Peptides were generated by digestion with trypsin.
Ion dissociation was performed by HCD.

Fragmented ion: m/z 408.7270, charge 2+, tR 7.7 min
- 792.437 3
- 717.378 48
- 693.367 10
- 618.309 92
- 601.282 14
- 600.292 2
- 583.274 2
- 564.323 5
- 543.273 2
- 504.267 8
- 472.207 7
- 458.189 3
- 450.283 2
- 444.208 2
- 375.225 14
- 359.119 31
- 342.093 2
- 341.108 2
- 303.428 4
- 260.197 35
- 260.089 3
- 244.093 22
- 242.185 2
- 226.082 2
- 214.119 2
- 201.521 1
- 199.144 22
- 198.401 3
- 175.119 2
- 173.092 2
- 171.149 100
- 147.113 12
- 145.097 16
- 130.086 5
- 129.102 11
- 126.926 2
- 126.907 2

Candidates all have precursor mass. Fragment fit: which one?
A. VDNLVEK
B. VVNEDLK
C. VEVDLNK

B
The number of matched b and y ions is 3 for A, 7 for B and 2 for C.

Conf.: confident
Peak identities: 129.10: y1-H2O | 130.09: y1-NH3 | 147.11: y1 | 171.15: a2 | 199.14: b2 | 214.12: int VN | 226.08: int NE-H2O | 242.19: y2-H2O | 244.09: int NE | 260.20: y2 | 341.11: int NED-H2O | 359.12: int NED | 375.23: y3 | 458.19: int VNED | 472.21: int NEDL | 504.27: y4 | 601.28: y5-NH3 | 618.31: y5 | 717.38: y6